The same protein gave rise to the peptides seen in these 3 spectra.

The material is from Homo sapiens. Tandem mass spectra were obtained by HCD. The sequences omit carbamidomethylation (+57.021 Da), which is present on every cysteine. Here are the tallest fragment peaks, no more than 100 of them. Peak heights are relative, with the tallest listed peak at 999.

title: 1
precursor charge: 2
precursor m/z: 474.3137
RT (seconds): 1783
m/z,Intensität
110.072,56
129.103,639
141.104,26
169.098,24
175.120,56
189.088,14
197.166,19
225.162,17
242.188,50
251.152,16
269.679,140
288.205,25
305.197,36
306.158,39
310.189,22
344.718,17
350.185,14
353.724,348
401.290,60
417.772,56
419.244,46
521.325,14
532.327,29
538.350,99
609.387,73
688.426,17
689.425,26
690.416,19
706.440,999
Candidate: LKPAHLLR [0.99]
Marked peaks:
110.07  immonium H
141.10  int PA-CO
169.10  int PA
175.12  y1
225.16  b2-NH3
242.19  b2
251.15  int HL
269.68  y4 2+
288.21  y2
305.20  y5 2+
306.16  int PAH
353.72  y6 2+
401.29  y3
417.77  y7 2+
419.24  int PAHL
521.33  y4-NH3
532.33  int PAHLL
538.35  y4
609.39  y5
706.44  y6

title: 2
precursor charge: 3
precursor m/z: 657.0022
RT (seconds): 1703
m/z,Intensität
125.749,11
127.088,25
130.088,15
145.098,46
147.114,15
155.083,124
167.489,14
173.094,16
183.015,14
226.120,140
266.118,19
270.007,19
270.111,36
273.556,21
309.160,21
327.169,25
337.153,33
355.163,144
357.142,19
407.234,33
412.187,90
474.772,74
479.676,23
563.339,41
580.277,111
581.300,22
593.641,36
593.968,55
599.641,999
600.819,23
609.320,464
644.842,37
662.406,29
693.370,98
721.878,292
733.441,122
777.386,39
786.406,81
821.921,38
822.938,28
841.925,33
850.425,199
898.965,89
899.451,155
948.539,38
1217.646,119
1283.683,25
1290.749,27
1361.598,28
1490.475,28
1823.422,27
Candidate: TAPGAEGPAPGDSQAVRPYK [0.99]
Marked peaks:
130.09  y1-NH3
145.10  a2
147.11  y1
155.08  b2-H2O
173.09  b2
226.12  int APG
270.11  int PGD
309.16  b4-H2O
327.17  b4
355.16  int PGAE
357.14  int PGDS
407.23  y3
412.19  int PGAEG
474.77  y8 2+
563.34  y4
599.64  y18 3+
600.82  y11-NH3 2+
609.32  y11 2+
644.84  y12 2+
662.41  y5
693.37  y13 2+
721.88  y14 2+
733.44  y6
777.39  y15-H2O 2+
786.41  y15 2+
821.92  y16 2+
841.93  y17-NH3 2+
850.43  y17 2+
898.97  y18 2+
948.54  y8
1217.65  y11

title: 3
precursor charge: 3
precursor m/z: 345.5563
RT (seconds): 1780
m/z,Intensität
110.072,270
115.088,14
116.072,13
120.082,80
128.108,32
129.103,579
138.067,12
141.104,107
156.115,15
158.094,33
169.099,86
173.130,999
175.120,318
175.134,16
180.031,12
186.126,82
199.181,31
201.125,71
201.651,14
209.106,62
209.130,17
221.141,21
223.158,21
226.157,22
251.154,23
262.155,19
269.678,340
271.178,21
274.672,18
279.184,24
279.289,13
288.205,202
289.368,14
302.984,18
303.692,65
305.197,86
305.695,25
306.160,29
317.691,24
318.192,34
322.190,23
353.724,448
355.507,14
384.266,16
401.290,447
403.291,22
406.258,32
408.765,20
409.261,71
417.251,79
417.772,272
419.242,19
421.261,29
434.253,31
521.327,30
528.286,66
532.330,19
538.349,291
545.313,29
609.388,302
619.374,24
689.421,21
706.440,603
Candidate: SLKPAHLLR [0.99]
Marked peaks:
110.07  immonium H
141.10  int PA-CO
158.09  y1-NH3
169.10  int PA
173.13  a2
175.12  y1
201.13  b2
209.11  int AH
223.16  int HL-CO
226.16  int KP
251.15  int HL
269.68  y4 2+
271.18  y2-NH3
288.21  y2
305.20  y5 2+
306.16  int PAH
317.69  b6 2+
322.19  int AHL
353.72  y6 2+
384.27  y3-NH3
401.29  y3
409.26  y7-NH3 2+
417.77  y7 2+
419.24  int PAHL
434.25  int KPAH
521.33  y4-NH3
532.33  int PAHLL
538.35  y4
609.39  y5
689.42  y6-NH3
706.44  y6

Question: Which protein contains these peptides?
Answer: Zinc finger protein 444 (ZNF444, Q8N0Y2).

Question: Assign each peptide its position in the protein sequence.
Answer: TAPGAEGPAPGDSQAVRPYK (138-157), SLKPAHLLR (188-196), LKPAHLLR (189-196).

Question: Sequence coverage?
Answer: The covered part amounts to 29 of 327 residues (9%).